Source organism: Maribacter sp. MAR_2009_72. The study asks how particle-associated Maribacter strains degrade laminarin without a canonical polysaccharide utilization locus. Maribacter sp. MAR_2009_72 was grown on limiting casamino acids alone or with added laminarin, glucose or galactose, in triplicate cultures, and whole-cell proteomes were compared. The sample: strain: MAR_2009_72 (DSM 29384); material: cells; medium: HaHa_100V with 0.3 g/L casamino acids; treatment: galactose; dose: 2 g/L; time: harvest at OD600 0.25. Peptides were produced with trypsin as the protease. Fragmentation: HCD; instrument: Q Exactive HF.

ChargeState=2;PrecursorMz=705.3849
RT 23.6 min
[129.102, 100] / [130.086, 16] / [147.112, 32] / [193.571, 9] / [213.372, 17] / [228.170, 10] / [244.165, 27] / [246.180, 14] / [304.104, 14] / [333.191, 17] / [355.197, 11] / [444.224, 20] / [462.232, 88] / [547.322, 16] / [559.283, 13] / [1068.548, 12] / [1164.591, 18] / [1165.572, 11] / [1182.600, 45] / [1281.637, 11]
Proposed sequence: KVNEYQTSTLVK 90%
Modifications: none
Molecular formula: C62H104N16O21
Precursor mass error: -0.7 ppm
Explained intensity: 52%
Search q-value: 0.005
Measured neutral mass: 1408.755 Da
Fragment matches:
[129.102, 100] = y1-H2O / [130.086, 16] = y1-NH3 / [147.112, 32] = y1 / [193.571, 9] = unassigned / [213.372, 17] = unassigned / [228.170, 10] = b2 / [244.165, 27] = unassigned / [246.180, 14] = y2 / [304.104, 14] = unassigned / [333.191, 17] = unassigned / [355.197, 11] = unassigned / [444.224, 20] = unassigned / [462.232, 88] = unassigned / [547.322, 16] = unassigned / [559.283, 13] = unassigned / [1068.548, 12] = y9 / [1164.591, 18] = b10 / [1165.572, 11] = y10-NH3 / [1182.600, 45] = y10 / [1281.637, 11] = unassigned